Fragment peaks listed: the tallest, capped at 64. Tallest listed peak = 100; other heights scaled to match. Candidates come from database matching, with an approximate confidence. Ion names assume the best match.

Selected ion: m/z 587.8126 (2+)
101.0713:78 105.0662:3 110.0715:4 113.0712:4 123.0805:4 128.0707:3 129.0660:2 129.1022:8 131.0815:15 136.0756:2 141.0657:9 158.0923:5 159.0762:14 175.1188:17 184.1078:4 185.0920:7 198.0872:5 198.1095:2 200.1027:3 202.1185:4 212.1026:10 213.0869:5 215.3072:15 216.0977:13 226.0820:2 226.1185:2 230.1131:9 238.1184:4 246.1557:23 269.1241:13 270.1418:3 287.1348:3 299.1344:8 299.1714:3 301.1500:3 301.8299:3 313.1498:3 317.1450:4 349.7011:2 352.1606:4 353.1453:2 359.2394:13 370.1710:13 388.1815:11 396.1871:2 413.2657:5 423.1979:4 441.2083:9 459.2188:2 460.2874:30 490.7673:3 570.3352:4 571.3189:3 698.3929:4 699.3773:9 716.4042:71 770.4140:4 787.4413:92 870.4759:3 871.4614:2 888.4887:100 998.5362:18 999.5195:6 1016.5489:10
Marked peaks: {"175.1188": "y1", "246.1557": "y2", "359.2394": "y3", "460.2874": "y4", "716.4042": "y6", "787.4413": "y7", "888.4887": "y8", "1016.5489": "y9", "159.0762": "b2", "287.1348": "b3", "388.1815": "b4", "459.2188": "b5", "158.0923": "y1-NH3", "570.3352": "y5-H2O", "571.3189": "y5-NH3", "698.3929": "y6-H2O", "699.3773": "y6-NH3", "349.7011": "y6-H2O++", "770.4140": "y7-NH3", "870.4759": "y8-H2O", "871.4614": "y8-NH3", "998.5362": "y9-H2O", "999.5195": "y9-NH3", "141.0657": "b2-H2O", "269.1241": "b3-H2O", "370.1710": "b4-H2O", "441.2083": "b5-H2O", "131.0815": "a2", "198.0872": "internal-SQ-H2O", "200.1027": "internal-AQ", "202.1185": "internal-QT-CO", "212.1026": "internal-QT-H2O", "216.0977": "internal-SQ", "230.1131": "internal-QT", "299.1344": "internal-SQT-H2O", "301.1500": "internal-QTA", "317.1450": "internal-SQT", "101.0713": "imm. Q"}
Assignment: ASQTAQQTLAR - 99%
Formula: C47H83N17O18; Mass error: +0.4 ppm; Bonds covered: 8 of 10; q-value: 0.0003; Source protein: Tryptophan--tRNA ligase (trpS, P73655); Protein positions: 315-325; Protein's organism: Synechocystis sp.; Order not fixed by the main ion series: A1-S2

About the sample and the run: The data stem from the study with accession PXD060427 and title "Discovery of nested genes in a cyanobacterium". Sample origin: Synechocystis sp. PCC 6803. The sample: strain: PCC 6803 wild type; material: cells; genotype: wild type carrying rhamnose-inducible FLAG-tagged protein plasmid; medium: CD medium, high-density cultivation; time: 24 h after rhamnose induction; extract: anti-FLAG co-immunoprecipitation eluate. Digestion protease: trypsin. Which instrument? Q Exactive HF. The peak lists were processed by MaxQuant, which moves fragments of known charge to their 1+ m/z.